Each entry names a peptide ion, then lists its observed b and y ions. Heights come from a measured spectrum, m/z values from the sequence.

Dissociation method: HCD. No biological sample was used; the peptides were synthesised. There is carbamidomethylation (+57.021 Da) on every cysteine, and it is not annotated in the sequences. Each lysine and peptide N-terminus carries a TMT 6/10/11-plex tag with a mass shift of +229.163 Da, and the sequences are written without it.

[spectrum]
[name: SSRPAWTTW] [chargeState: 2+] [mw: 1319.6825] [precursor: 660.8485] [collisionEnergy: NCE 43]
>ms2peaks
205.097   1.000 y1
306.145   0.645 y2
317.202   0.323 b1
329.198   0.065 b4++
364.716   0.226 b5++
404.234   0.242 b2
457.756   0.194 b6++
508.280   0.210 b7++
558.804   0.194 b8++
560.335   0.194 b3
593.272   0.016 y4
657.388   0.048 b4
728.425   0.113 b5
761.362   0.065 y6
914.505   0.081 b6
917.463   0.048 y7
1004.495   0.065 y8
1015.552   0.032 b7

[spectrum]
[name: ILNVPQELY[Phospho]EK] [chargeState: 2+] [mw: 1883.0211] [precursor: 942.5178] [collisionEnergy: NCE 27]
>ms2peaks
343.254   0.280 b1
376.276   0.210 y1
456.338   0.200 b2
505.318   0.050 y2
570.381   0.310 b3
608.297   0.060 y7++
669.450   1.000 b4
748.348   0.050 y3
771.394   0.020 y10++
861.432   0.070 y4
894.561   0.060 b6
1023.604   0.060 b7
1136.688   0.040 b8
1215.586   0.720 y7
1314.654   0.070 y8
1379.717   0.020 b9
1428.697   0.110 y9
1508.760   0.060 b10
1541.781   0.080 y10

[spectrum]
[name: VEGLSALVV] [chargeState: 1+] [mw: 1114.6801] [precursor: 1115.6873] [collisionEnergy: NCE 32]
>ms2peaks
329.239   0.250 b1
458.281   0.340 b2
515.303   0.300 b3
628.387   0.480 b4
715.419   0.580 b5
786.456   0.890 b6
899.540   1.000 b7
998.608   0.500 b8

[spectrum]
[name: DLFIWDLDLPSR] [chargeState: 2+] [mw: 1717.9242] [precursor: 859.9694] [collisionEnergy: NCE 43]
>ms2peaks
175.119   0.210 y1
262.151   0.020 y2
345.197   0.650 b1
359.204   0.230 y3
458.281   0.400 b2
472.288   1.000 y4
587.315   0.030 y5
605.350   0.480 b3
700.399   0.170 y6
718.434   0.210 b4
815.426   0.030 y7
904.513   0.020 b5
1001.505   0.040 y8
1019.540   0.090 b6
1114.589   0.020 y9
1247.651   0.060 b8
1261.658   0.020 y10
1374.742   0.030 y11

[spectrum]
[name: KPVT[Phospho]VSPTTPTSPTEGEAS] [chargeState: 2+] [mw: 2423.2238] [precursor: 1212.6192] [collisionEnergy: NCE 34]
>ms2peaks
587.428   1.000 b1
690.294   0.240 y7
725.410   0.410 b9++
777.326   0.050 y8
783.549   0.160 b3
824.460   0.140 b11++
867.976   0.230 b12++
964.563   0.280 b4
975.427   0.170 y10
1063.632   0.600 b5
1150.664   0.780 b6
1348.764   0.310 b8
1449.812   0.700 b9
1647.912   0.140 b11
1734.944   0.270 b12

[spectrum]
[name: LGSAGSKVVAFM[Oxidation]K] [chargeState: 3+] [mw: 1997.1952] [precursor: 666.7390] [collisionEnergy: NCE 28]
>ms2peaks
343.254   0.471 b1
376.276   0.412 y1
400.276   0.157 b2
487.308   0.196 b3
523.311   0.078 y2
530.332   0.804 b7++
558.345   0.157 b4
579.866   0.961 b8++
629.400   1.000 b9++
648.909   0.020 y7++
664.919   0.941 b10++
670.380   0.137 y3
692.425   0.020 y8++
702.398   0.118 b6
720.936   0.118 y9++
738.453   0.412 b11++
741.417   0.196 y4
756.455   0.039 y10++
799.971   0.039 y11++
811.971   0.078 b12++
828.481   0.274 y12++
840.485   0.137 y5
939.553   0.059 y6
1059.656   0.059 b7
1158.725   0.059 b8
1257.793   0.059 b9
1328.830   0.059 b10
1475.899   0.039 b11
1622.934   0.157 b12

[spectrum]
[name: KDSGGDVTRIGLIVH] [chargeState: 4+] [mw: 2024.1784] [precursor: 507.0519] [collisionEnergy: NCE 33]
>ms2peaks
156.077   1.000 y1
255.145   0.100 y2
294.218   0.040 b1++
351.731   0.150 b2++
395.247   0.020 b3++
452.269   0.010 b5++
458.930   0.050 b9+++
504.322   0.060 y9++
509.782   0.290 b6++
515.631   0.070 b11+++
538.335   0.010 y5
553.326   0.370 b12+++
559.316   0.050 b7++
591.021   0.590 b13+++
609.840   0.010 b8++
624.044   0.440 b14+++
772.943   0.010 b11++
829.486   0.080 b12++
886.028   0.070 b13++